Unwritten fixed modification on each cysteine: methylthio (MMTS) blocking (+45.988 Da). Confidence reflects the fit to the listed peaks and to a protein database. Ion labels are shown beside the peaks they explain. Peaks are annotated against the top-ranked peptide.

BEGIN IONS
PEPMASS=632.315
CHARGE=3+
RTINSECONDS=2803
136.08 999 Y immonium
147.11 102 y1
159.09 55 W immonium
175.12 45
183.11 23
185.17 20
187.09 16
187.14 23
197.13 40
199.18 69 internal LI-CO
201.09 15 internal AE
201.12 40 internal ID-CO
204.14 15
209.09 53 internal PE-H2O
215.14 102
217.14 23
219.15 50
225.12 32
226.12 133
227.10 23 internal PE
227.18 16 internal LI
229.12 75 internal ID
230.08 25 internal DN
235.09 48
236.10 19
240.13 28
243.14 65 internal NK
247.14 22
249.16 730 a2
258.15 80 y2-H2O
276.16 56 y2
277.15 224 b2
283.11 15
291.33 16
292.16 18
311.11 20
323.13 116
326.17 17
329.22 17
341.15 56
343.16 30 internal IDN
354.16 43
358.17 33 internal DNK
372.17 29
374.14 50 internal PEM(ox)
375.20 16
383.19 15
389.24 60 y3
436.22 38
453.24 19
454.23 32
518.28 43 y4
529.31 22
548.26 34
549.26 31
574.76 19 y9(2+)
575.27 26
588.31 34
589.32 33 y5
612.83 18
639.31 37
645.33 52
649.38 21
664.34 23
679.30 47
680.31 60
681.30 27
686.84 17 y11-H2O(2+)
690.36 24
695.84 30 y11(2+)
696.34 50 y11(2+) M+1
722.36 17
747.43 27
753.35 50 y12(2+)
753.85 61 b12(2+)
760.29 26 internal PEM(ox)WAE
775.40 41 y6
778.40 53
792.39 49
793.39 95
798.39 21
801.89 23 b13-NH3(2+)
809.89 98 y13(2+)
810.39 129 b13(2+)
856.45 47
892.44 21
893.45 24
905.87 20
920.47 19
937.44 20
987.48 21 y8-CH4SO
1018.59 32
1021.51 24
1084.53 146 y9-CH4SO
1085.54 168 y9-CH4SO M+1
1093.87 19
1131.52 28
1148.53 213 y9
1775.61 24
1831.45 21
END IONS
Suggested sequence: YLIDNKPEM(ox)WAELEK (confidence 99%)
Modified residues: oxidation on M9
Formula: C86H131N19O27S
Intensity explained: 65%
Backbone bonds with an ion: 10 of 14
Source protein: Chemosensory protein 4 (CSP4, A0A7T3R153)
Protein positions: 116-130
Protein's organism: Diaphorina citri
Precursor neutral mass: 1893.923 Da
Probably mixed in: ELEVLMMQNR (2+), giving y1 175.12, b3 372.17, y4 548.26, y5 679.30, y6 792.39

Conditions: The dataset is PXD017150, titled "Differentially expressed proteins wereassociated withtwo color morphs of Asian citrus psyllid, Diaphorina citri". The biological source of the sample is Diaphorina citri. The protease here was trypsin. Recorded on Q Exactive.